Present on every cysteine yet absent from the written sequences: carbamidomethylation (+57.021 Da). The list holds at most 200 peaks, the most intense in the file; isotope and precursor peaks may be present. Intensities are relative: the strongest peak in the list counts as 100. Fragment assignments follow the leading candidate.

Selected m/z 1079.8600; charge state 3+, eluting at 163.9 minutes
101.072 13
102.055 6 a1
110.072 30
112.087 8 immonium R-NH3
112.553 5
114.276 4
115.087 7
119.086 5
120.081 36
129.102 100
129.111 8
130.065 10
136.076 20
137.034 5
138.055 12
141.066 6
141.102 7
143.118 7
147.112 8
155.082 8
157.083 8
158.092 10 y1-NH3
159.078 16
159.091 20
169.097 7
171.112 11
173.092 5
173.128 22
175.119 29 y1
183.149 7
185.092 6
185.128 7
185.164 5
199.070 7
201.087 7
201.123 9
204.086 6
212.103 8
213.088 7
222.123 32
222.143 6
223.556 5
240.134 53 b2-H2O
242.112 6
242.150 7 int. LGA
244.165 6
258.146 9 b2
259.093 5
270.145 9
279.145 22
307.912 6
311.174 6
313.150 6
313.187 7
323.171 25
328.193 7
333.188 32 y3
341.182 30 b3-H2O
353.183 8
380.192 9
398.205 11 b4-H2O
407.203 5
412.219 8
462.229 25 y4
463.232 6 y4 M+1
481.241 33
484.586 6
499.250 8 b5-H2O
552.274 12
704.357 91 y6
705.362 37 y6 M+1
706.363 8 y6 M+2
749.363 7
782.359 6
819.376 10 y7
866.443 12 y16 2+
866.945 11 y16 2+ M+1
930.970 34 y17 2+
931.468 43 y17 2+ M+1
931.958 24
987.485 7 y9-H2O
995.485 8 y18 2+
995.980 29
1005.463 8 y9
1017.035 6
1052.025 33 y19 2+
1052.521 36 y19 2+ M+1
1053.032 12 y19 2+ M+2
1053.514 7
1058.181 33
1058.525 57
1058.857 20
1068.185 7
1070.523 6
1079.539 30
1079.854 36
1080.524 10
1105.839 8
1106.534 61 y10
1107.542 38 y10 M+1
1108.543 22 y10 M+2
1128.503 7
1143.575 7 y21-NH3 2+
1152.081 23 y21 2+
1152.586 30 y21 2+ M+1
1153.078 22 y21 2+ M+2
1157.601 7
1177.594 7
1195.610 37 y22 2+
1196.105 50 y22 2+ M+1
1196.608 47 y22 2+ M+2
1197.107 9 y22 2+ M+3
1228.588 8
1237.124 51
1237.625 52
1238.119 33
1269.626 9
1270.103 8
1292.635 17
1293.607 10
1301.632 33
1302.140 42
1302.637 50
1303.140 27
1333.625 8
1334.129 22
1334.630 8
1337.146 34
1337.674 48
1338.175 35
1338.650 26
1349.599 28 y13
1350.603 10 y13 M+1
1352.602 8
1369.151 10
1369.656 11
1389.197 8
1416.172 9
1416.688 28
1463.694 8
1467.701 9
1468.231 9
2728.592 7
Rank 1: Q(deam)KTGTAEMSSILEERILGADTSVDLEETGR
P(correct): 0.85
Next best: another sequence or form [0.15]
Mods: deamidation on Q1 | Formula: C133H225N37O54S | Calculated monoisotopic mass: 3236.5718 Da | Explained intensity: 38% | Bond coverage: 15 of 29 | Taxon: Homo sapiens | Observed mass: 3236.558 Da

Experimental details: Sample source (organism): Homo sapiens. Sample details: material: peripheral blood mononuclear cells; treatment: inflammatory stimulation; extract: cytoplasmic protein fraction; method: Q Exactive, shotgun LC-MS/MS. The fragments were produced by HCD.